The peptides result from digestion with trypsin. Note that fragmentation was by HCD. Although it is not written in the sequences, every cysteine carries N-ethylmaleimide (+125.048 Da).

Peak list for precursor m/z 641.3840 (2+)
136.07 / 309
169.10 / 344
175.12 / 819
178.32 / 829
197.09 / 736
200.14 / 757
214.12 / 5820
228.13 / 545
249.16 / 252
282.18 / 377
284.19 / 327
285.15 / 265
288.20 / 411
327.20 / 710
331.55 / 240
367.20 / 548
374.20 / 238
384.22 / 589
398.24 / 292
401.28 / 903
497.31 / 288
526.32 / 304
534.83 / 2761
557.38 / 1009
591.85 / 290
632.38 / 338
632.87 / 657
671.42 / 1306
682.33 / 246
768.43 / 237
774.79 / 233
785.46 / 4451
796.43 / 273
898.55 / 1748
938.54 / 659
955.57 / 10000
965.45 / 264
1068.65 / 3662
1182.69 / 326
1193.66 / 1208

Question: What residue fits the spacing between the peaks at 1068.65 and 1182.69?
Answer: The separation is 114.04, consistent with asparagine (N) at residue mass 114.04.

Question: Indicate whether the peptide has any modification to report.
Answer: The answer is no.

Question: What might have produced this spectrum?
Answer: VNIGLNNGVLLR
How sure: secure, 99%

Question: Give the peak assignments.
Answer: 955.57 is y9 | 214.12 is b2 | 785.46 is y7 | 1068.65 is y10 | 534.83 is y10++ | 898.55 is y8 | 671.42 is y6 | 557.38 is y5 | 401.28 is y3 | 175.12 is y1 | 200.14 is NI-CO internal | 197.09 is b2-NH3 | 327.20 is b3 | 938.54 is y9-NH3 | 632.87 is precursor-NH3++ | 384.22 is b4 | 367.20 is b4-NH3 | 228.13 is NI internal | 288.20 is y2 | 632.38 is precursor-H2O++ | 284.19 is IGL internal | 1182.69 is y11 | 526.32 is y10-NH3++ | 398.24 is NIGL internal | 591.85 is y11++ | 497.31 is b5 | 285.15 is NIG internal | 768.43 is y7-NH3

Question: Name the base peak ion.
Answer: You are looking at y9 at m/z 955.57, which corresponds to the last 9 residues (GLNNGVLLR), charge 1+.

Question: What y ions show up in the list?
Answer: y1, y2, y3, y5, y6, y7, y8, y9, y10 and y11.